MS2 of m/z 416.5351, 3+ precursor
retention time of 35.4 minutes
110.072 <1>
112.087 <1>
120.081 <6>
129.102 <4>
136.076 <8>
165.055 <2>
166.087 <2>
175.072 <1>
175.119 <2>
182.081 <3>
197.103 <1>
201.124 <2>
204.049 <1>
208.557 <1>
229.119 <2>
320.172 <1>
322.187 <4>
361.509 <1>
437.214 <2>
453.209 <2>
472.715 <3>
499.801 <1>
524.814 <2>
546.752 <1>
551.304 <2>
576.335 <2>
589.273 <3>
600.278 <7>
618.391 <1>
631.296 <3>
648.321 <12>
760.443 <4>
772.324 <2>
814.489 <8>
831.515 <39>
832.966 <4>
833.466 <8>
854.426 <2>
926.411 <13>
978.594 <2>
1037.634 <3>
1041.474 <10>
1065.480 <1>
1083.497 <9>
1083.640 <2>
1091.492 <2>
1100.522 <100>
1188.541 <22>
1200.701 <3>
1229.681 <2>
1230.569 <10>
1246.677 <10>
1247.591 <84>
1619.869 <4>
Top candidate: RYRGDYDRF (confidence 0.90)
Modified residues: none; Precursor mass error: -0.7 ppm; Bonds covered: 7 of 8; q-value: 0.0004; Source protein: Heterogeneous nuclear ribonucleoprotein U-like protein 2 (HNRNPUL2, Q1KMD3); Residues: 693-701; Residues the ladder does not order: G4-D5
Peak labels:
112.087  imm R-NH3
120.081  imm F
136.076  imm Y
166.087  y1
320.172  b2
322.187  y2
437.214  y3
600.278  y4
631.296  b5-NH3
648.321  b5
772.324  y6
926.411  b7
1065.480  b8-NH3
1091.492  y8
1247.591  parent

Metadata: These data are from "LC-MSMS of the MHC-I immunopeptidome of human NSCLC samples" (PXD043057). This sample is of Homo sapiens origin. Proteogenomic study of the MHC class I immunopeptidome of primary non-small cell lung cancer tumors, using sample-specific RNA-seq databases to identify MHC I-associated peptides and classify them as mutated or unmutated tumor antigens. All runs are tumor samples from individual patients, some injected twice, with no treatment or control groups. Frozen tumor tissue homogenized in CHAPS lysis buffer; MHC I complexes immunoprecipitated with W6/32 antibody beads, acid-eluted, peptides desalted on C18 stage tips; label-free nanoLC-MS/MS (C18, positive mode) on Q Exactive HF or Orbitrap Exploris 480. Sample details: material: lung tumor tissue; clinical group: non-small cell lung carcinoma; extract: MHC class I immunoprecipitation (W6/32), eluted peptides. Digestion enzyme: none used.